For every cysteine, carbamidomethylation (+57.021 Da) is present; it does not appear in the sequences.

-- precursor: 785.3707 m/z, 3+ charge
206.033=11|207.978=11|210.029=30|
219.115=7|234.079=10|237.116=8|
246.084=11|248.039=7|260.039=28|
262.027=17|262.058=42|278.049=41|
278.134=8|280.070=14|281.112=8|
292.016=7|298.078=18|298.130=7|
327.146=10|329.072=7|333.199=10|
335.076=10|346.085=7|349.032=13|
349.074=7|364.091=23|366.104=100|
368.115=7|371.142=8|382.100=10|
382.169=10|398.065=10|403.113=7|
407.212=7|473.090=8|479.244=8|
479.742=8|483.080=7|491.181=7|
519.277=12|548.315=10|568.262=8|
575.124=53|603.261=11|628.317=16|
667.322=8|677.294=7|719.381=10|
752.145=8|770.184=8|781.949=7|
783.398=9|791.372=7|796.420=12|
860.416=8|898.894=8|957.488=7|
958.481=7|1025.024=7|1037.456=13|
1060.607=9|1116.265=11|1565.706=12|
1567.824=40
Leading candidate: HVSFATNTYFNDPPQQICSK 60%
Neutral mass: 2353.090 Da
Explained peaks: [(479.244, "y_8++"), (479.742, "y_8++ 13C"), (667.322, "y_11++"), (860.416, "y_7"), (957.488, "y_8")]

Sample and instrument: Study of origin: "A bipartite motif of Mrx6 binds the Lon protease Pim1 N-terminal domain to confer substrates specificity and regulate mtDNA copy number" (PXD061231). Source organism: Saccharomyces cerevisiae. Conditions of this sample: material: mitochondria. Enzymatic digestion was performed using trypsin. Spectra were acquired on impact II. The software merged each recognised isotope cluster into one peak at charge 1.